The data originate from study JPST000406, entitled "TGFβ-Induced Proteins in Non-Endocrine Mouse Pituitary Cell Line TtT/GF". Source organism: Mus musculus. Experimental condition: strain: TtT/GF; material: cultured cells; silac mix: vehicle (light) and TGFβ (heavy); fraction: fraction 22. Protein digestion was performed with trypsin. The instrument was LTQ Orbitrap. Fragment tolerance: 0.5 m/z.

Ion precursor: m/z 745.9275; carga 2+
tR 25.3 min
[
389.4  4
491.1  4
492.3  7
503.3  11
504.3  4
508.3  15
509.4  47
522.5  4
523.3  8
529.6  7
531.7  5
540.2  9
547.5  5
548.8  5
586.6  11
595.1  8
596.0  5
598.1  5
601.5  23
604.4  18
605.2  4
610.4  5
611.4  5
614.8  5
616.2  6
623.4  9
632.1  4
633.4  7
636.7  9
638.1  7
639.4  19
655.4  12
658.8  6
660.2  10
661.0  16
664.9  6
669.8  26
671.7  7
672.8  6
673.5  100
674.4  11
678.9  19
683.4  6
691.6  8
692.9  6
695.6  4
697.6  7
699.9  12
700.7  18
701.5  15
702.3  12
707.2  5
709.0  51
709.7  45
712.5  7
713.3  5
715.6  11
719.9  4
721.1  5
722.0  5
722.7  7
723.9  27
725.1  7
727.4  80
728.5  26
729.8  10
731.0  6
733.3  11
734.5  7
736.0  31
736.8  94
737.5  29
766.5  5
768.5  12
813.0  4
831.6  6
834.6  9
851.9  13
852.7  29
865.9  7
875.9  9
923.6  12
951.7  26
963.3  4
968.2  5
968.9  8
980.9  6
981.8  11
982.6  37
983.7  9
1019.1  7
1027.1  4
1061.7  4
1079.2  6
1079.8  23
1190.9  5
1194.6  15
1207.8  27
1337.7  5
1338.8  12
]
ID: R[Label:13C(6)]K[Label:13C(6)]PDTIEVQQMK[Label:13C(6)] [99%]
Modified residues: a heavy SILAC label on R1, a heavy SILAC label on K2 and a heavy SILAC label on K12; Formula: C44[13C]18H109N19O20S; Theoretical neutral mass: 1489.8421 Da; Precursor mass error: -1.1 ppm; Explained intensity: 26%; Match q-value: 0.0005; Precursor neutral mass: 1489.840 Da; Stretches of unproven order: K2-D4
Interpreted peaks: 639.4 [y5] | 768.5 [y6] | 982.6 [y8] | 664.9 [y11++] | 509.4 [b4] | 610.4 [b5] | 852.7 [b7] | 951.7 [b8] | 1079.8 [b9] | 1207.8 [b10] | 1338.8 [b11] | 522.5 [y4-H2O] | 834.6 [b7-H2O] | 1061.7 [b9-H2O] | 736.8 [p-H2O++] | 983.7 [y8 isotope]